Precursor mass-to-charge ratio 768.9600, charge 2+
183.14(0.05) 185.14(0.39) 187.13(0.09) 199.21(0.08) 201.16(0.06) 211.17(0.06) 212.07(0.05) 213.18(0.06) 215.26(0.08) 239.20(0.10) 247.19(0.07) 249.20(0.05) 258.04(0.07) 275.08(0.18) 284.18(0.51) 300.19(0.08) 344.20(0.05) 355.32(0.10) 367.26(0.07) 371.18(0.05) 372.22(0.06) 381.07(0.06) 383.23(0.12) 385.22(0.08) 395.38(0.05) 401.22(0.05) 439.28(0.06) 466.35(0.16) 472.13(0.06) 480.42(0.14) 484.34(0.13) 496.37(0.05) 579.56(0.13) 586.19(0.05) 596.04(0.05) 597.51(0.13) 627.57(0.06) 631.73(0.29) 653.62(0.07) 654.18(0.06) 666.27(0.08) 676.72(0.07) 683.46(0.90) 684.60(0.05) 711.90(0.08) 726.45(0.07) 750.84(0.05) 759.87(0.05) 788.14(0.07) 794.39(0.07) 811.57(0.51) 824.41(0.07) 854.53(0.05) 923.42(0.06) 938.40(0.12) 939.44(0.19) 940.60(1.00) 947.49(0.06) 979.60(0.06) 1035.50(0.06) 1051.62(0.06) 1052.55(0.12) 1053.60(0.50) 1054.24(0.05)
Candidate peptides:
- ALVVTLEQPANLLR	confident, 99%
PTMs: none | Molecular formula: C69H121N19O20 | Calculated monoisotopic mass: 1535.9035 Da | Matched intensity: 57% | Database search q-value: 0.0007 | Organism: Mus musculus | Neutral mass: 1535.905 Da
Assigned peaks: b2 at 185.14, b3 at 284.18, a4 at 355.32, b4 at 383.23, y3 at 401.22, b5-H2O at 466.35, b5 at 484.34, b6-H2O at 579.56, b6 at 597.51, y6 at 683.46, y6 isotope at 684.60, b7 at 726.45, y7-NH3 at 794.39, y7 at 811.57, b8 at 854.53, y8 at 940.60, y9 at 1053.60

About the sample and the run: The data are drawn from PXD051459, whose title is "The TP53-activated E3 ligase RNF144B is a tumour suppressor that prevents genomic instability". Source species: Mus musculus. Sample details: material: oncogene-expressing (E1A, HRas G12V) mouse embryonic fibroblasts; genotype: control shRNA (Renilla); medium: DMEM with 10% FBS. Cleavage enzyme: trypsin. Instrument: Orbitrap Eclipse (fragmentation by HCD). Fragment m/z values are accurate only to about 0.5.